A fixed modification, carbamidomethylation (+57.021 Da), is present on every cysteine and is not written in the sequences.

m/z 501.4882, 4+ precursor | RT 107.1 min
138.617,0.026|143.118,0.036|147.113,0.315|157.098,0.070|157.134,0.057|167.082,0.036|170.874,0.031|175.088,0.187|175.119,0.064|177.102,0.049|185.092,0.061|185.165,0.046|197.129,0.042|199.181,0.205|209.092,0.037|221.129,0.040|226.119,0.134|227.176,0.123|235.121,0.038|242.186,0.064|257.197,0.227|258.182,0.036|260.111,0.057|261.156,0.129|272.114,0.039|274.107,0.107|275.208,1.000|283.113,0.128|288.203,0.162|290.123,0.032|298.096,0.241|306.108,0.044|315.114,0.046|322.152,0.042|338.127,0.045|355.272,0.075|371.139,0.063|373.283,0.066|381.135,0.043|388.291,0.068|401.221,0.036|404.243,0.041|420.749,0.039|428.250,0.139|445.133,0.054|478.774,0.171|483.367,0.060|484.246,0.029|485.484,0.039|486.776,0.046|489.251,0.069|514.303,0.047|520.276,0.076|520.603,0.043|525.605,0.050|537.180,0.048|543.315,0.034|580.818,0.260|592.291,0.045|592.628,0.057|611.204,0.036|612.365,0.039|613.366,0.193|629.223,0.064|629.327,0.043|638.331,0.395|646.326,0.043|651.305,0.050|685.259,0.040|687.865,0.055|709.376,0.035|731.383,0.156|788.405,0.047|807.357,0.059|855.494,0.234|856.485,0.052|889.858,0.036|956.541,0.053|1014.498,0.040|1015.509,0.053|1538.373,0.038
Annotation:
147.113 → y1
261.156 → y2
306.108 → b5-H2O++
315.114 → b5++
322.152 → int HPS
381.135 → b3-CH4SO
428.250 → y7++
445.133 → b3
478.774 → y8++
489.251 → y4
520.276 → y14+++
580.818 → y10++
611.204 → b5-H2O
629.223 → b5
629.327 → y11-H2O++
638.331 → y11++
687.865 → y12++
731.383 → y13++
855.494 → y7
956.541 → y8
First choice: M[+15.9949]CHPSVDGFTPRLPMNK (prob. 0.99)
PTMs: oxidation on M1
Formula: C85H135N25O25S3
Calculated monoisotopic mass: 2001.9223 Da
Backbone bonds with an ion: 10 of 16
From protein: Carbamoyl-phosphate synthase [ammonia], mitochondrial (Cps1, Q8C196)
Location: 815-831
Measured neutral mass: 2001.924 Da
Order not shown by the fragments: M1-H3, G8-F9, P11-L13, P14-M15

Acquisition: Source organism: Mus musculus. Conditions of this sample: material: primary hepatocytes; genotype: liver-specific Cluh knockout. Proteins were proteolysed with trypsin. The fragmentation method was HCD, and the measurements were made on Q Exactive.